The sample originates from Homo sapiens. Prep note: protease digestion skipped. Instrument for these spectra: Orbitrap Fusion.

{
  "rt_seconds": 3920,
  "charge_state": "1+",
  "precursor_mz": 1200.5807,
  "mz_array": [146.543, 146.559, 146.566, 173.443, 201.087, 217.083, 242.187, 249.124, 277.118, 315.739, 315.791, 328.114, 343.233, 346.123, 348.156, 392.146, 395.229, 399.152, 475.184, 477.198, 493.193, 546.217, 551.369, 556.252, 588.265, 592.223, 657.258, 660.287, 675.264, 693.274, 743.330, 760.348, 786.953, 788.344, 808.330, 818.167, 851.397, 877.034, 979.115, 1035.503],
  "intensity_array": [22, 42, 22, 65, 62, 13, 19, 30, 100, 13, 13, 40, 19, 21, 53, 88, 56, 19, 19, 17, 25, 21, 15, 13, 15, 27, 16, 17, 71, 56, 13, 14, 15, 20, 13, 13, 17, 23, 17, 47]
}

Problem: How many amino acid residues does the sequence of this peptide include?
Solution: 10 residues.

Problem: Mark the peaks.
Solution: 395.229: y3, 201.087: b2, 348.156: b3, 477.198: b4, 592.223: b5, 693.274: b6, 1035.503: b9, 249.124: y2-H2O, 675.264: b6-H2O, 788.344: b7-H2O, 328.114: int(EDT-H2O), 343.233: int(TLK), 346.123: int(EDT), 392.146: int(FED), 493.193: int(FEDT)

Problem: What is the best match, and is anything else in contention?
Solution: AEFEDTLKTF
Estimated confidence: 99%

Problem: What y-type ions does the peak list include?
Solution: y3.